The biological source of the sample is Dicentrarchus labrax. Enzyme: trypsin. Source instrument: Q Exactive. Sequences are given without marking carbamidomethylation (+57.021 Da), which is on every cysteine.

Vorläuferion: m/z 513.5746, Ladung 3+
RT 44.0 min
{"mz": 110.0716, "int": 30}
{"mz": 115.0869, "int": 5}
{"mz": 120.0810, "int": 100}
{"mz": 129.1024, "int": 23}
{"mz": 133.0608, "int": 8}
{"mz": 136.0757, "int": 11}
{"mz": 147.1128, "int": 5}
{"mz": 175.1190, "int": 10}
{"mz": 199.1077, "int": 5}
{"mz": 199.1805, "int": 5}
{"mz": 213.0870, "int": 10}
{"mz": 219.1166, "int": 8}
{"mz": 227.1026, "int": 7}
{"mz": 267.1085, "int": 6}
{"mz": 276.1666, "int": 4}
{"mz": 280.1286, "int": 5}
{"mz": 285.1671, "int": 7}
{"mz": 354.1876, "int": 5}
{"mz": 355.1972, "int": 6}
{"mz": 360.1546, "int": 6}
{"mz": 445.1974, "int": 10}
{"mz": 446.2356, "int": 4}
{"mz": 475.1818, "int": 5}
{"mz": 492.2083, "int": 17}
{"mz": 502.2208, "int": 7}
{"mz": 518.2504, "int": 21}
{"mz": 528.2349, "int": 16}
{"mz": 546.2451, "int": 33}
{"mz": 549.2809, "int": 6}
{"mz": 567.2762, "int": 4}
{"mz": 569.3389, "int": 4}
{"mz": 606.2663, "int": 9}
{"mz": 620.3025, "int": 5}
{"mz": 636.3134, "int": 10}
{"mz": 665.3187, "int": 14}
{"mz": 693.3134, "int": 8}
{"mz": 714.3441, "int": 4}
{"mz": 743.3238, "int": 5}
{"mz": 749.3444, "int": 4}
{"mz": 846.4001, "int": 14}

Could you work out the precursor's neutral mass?
It comes to 1537.702 Da, via (m/z − 1.00728) × 3.

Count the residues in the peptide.
13 residues long.

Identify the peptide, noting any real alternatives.
RAGCTFPEKPDFN [0.99]

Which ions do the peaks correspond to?
y1 +N at 133.06 | y2 +F at 280.13 | y4 +PD at 492.21 | y5 +K at 620.30 | y6 +E at 749.34 | y7 +P at 846.40 | b3 +RAG at 285.17 | b4 +C at 445.20 | b5 +T at 546.25 | b6 +F at 693.31 | y4-NH3 at 475.18 | b5-H2O at 528.23 | a5 at 518.25 | a6 at 665.32 | internal PE-CO at 199.11 | internal PD at 213.09 | internal PE at 227.10 | internal PEK at 355.20 | internal PDF at 360.15 | internal PEKPD at 567.28 | internal PEKPDF at 714.34 | Imm-F at 120.08